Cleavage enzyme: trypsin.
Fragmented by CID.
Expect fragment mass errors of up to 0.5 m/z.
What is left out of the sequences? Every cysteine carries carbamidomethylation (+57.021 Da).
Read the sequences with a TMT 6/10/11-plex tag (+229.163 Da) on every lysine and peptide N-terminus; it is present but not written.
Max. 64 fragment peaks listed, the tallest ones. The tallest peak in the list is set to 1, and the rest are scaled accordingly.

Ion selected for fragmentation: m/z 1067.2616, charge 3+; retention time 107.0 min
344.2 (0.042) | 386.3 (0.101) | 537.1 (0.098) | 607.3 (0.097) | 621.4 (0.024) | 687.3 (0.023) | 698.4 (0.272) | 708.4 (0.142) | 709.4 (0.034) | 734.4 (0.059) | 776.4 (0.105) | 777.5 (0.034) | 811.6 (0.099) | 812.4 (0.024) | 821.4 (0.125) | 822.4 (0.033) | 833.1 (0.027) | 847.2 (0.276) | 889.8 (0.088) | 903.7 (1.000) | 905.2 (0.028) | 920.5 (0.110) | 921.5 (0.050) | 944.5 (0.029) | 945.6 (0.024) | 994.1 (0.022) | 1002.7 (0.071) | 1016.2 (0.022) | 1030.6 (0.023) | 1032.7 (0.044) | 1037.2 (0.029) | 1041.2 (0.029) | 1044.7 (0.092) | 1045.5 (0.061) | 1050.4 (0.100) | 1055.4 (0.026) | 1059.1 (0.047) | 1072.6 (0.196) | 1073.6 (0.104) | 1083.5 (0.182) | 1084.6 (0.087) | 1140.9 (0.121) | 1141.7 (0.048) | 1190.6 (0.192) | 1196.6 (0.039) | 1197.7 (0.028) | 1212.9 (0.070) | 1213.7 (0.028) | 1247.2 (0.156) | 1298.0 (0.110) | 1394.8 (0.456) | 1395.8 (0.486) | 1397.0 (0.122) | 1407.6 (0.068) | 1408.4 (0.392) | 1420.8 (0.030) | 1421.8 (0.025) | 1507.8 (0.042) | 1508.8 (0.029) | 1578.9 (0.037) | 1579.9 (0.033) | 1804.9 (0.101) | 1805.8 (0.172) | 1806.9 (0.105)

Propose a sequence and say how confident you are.
RPPPVPAQPPEPEALPTIYVITPTYAR, probability 0.99

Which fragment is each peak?
y5 at 607.3 | y6 at 708.4 | y7 at 821.4 | y8 at 920.5 | y9 at 1083.5 | y10 at 1196.6 | y12 at 1394.8 | y13 at 1507.8 | y14 at 1578.9 | y16 at 1804.9 | y18++ at 1016.2 | y26++ at 1407.6 | b1 at 386.3 | b5 at 776.4 | b7 at 944.5 | b8 at 1072.6 | b8++ at 537.1 | b11 at 1395.8 | b11++ at 698.4 | b13++ at 811.6 | b14++ at 847.2 | b15 at 1805.8 | b15++ at 903.7 | b17++ at 1002.7 | b18++ at 1059.1 | b19++ at 1140.9 | b20++ at 1190.6 | b21++ at 1247.2 | a8 at 1044.7 | y6 iso1 at 709.4 | b5 iso1 at 777.5 | y7 iso1 at 822.4 | y8 iso1 at 921.5 | b8 iso1 at 1073.6 | y9 iso1 at 1084.6 | y10 iso1 at 1197.7 | y13 iso1 at 1508.8 | y14 iso1 at 1579.9 | b15 iso1 at 1806.9

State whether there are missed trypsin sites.
No.